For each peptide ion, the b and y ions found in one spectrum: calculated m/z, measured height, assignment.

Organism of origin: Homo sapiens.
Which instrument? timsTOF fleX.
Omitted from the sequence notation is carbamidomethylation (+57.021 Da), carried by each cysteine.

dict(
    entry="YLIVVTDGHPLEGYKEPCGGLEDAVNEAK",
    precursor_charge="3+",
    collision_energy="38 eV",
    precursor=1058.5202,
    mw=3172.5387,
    mz=[277.15,390.24,461.24,588.38,631.34,680.31,689.42,804.45,808.88,875.41,907.97,983.45,998.53,1088.52,1185.56,1243.07,1272.11,1293.59,1337.71,1343.13,1357.16,1359.62,1392.66],
    intensity=[52.9,56.3,26.4,54.0,86.2,65.5,52.9,58.6,100.0,56.3,85.1,80.5,40.2,77.0,26.4,80.5,81.6,70.1,23.0,36.8,26.4,11.5,65.5],
    annotation=["b2","b3","y4","b5","y6","y13²⁺","b6","b7","y15²⁺","y8","b16²⁺","y18²⁺","b9","y20²⁺","y22²⁺","y23²⁺","b23²⁺","y24²⁺","b12","y25²⁺","b25²⁺","y13","y26²⁺"]
)

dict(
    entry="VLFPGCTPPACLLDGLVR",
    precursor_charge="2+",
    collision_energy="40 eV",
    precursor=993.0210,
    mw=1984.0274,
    mz=[444.29,514.30,559.32,674.33,775.38,1113.61,1210.66,1625.81],
    intensity=[52.1,80.6,45.9,55.1,83.7,100.0,9.2,25.5],
    annotation=["y4","b5","y5","b6","b7","y10","y11","y15"]
)

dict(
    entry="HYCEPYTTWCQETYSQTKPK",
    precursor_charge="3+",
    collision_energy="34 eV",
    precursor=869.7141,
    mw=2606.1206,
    mz=[244.17,301.13,590.20,601.37,619.75,685.32,688.40,763.80,828.32,828.89,850.32,952.51,1052.41,1081.55,1118.44,1154.01,1235.54,1238.49],
    intensity=[11.2,81.2,56.2,78.8,100.0,92.5,81.2,60.0,75.0,88.8,42.5,81.2,11.2,65.0,70.0,95.0,45.0,60.0],
    annotation=["y2","b2","b4","y5","b9²⁺","y11²⁺","y6","b11²⁺","b12²⁺","y13²⁺","b6","y8","b8","y9","b17²⁺","y18²⁺","y19²⁺","b9"]
)

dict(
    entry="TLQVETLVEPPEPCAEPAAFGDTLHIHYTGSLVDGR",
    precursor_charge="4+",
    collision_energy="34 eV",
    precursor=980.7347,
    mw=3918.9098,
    mz=[442.27,571.31,672.36,785.44,870.94,884.51,967.48,1013.55,1015.51,1064.03,1128.56,1164.07,1292.62,1336.70,1454.19],
    intensity=[97.2,52.3,34.9,45.9,43.1,23.9,49.6,100.0,72.5,58.7,42.2,65.2,33.0,37.6,48.6],
    annotation=["b4","b5","b6","b7","y16²⁺","b8","y9","b9","y19²⁺","y20²⁺","y21²⁺","y22²⁺","y24²⁺","b12","y27²⁺"]
)

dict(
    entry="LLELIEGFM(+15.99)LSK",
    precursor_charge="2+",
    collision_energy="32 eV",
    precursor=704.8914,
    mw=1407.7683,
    mz=[347.23,356.22,494.26,582.39,641.33,698.35,711.43,827.40,915.52,940.48,1053.56,1182.61],
    intensity=[38.4,58.6,100.0,71.7,63.6,69.7,9.1,47.5,41.4,43.4,33.3,43.4],
    annotation=["y3","b3","y4","b5","y5","y6","b6","y7","b8","y8","y9","y10"]
)

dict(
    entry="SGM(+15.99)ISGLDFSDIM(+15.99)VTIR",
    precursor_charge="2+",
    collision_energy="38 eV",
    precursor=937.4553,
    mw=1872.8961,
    mz=[292.10,389.25,492.21,549.23,635.35,662.32,777.34,863.47,924.41,950.50,1011.45,1097.57,1212.59,1239.56,1325.68,1382.70,1469.73],
    intensity=[91.1,85.1,86.6,89.6,67.2,41.8,37.3,17.9,100.0,38.8,13.4,53.7,74.6,53.7,14.9,14.9,13.4],
    annotation=["b3","y3","b5","b6","y5","b7","b8","y7","b9","y8","b10","y9","y10","b12","y11","y12","y13"]
)